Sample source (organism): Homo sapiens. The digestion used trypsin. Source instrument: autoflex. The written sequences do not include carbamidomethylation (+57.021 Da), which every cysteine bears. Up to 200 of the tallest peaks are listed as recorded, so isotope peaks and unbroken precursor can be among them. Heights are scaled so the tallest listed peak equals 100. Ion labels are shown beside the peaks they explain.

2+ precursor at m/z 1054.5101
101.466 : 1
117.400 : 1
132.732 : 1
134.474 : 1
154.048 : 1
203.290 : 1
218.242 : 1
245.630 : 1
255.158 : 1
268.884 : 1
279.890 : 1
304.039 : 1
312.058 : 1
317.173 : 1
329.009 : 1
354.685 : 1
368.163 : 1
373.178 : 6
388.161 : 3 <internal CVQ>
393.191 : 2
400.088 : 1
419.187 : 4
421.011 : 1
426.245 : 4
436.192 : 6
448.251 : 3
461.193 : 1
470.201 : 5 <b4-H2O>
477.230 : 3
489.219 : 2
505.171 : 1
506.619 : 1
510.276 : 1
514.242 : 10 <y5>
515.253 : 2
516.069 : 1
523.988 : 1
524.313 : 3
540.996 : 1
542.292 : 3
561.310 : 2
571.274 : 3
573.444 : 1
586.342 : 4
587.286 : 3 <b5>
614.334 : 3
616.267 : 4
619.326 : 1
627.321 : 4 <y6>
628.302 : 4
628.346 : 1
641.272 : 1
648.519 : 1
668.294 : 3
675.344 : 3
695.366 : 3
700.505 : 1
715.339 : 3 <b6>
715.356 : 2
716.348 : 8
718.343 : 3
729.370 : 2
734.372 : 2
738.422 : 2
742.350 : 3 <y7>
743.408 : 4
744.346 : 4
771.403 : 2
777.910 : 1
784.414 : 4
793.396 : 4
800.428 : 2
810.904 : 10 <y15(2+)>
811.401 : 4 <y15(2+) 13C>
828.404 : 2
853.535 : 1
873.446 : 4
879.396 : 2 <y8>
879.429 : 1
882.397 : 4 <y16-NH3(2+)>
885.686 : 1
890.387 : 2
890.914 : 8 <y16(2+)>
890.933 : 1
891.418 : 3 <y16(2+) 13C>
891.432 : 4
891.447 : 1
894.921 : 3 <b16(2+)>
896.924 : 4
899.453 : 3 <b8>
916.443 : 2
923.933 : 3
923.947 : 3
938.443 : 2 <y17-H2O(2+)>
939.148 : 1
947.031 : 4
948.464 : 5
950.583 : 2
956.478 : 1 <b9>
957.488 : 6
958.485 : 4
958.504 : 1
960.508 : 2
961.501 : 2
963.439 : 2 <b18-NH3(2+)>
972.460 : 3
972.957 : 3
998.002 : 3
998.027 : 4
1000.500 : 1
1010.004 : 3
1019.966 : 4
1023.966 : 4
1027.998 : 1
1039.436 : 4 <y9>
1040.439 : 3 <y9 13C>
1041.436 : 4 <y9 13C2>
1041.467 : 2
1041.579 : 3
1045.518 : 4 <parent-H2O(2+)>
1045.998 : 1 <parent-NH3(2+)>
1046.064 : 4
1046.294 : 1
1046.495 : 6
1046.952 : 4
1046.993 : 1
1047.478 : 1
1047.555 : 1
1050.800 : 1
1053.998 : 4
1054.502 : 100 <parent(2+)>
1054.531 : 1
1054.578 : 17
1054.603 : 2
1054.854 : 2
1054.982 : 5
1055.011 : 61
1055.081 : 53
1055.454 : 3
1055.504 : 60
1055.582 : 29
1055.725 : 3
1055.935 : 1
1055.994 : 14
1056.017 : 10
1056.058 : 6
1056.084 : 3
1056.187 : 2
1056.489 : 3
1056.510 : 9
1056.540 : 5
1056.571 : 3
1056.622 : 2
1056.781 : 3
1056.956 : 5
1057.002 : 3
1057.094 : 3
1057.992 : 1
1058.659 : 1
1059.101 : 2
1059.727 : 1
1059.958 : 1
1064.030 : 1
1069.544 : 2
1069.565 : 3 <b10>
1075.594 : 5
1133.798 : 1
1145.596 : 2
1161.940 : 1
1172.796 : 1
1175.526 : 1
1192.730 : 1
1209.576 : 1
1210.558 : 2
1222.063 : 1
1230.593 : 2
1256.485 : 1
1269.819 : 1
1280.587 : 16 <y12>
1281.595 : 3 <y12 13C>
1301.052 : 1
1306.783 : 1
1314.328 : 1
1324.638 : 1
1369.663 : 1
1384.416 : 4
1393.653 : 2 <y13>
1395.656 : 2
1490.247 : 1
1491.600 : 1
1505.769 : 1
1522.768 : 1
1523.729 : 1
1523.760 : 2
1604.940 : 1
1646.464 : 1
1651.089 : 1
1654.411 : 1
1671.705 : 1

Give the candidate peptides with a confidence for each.
DVLCVQIAGLCHDLGHGPF
Probability: 99%
Next best: n/a

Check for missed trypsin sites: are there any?
Zero.

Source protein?
Deoxynucleoside triphosphate triphosphohydrolase SAMHD1 (SAMHD1, Q9Y3Z3), residues 195 to 213.

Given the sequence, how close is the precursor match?
Since the calculated m/z is 1054.5062, the error works out to +3.7 ppm.

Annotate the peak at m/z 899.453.
The peak at m/z 899.453 is the ion b8, which here means the first 8 residues (DVLCVQIA), charge 1+.